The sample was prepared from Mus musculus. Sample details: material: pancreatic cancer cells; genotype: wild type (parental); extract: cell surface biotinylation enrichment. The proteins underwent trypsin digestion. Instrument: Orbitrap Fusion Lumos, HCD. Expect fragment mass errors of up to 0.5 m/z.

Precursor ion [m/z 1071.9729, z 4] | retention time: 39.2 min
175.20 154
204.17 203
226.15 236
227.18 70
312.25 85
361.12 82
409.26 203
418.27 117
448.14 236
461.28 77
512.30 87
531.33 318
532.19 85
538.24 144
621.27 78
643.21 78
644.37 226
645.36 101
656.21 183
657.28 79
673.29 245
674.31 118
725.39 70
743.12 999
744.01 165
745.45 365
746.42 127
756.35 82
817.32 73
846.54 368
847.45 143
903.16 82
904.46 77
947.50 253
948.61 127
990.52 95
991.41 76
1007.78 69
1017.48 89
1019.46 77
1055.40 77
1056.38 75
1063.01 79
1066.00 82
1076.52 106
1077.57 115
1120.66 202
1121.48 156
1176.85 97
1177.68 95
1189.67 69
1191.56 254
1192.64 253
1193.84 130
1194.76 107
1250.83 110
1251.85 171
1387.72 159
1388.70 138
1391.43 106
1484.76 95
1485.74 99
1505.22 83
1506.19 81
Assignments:
743.12,y13++
846.54,y7
745.45,y6
531.33,y4
1191.56,y10
947.50,y8
673.29,b6
448.14,b4
644.37,y5
1120.66,y19++
656.21,b6-NH3
1387.72,y12
175.20,y1
847.45,y7 isotope
1388.70,y12 isotope
746.42,y6 isotope
948.61,y8 isotope
674.31,b6 isotope
418.27,y3
1076.52,y9
645.36,y5 isotope
1485.74,y13 isotope
990.52,y17++ or a9
1484.76,y13
532.19,y4 isotope
361.12,b3
657.28,b6-NH3 isotope
1055.40,y18++
Possible sequences:
#1 MDNSPQPTFDGCATCSENFMERPELPPVDETTTLLNER - almost certain, 99%
Mods: none
Error: -3.0 ppm
Share of listed intensity explained: 59%
Protein match: Metal transporter CNNM4 (Cnnm4, Q69ZF7)
Species: Mus musculus
Measured neutral mass: 4283.862 Da
Order taken from the database: M1-N3, P5-Q6, P7-F19, E21-L25, P27-V28, N36-E37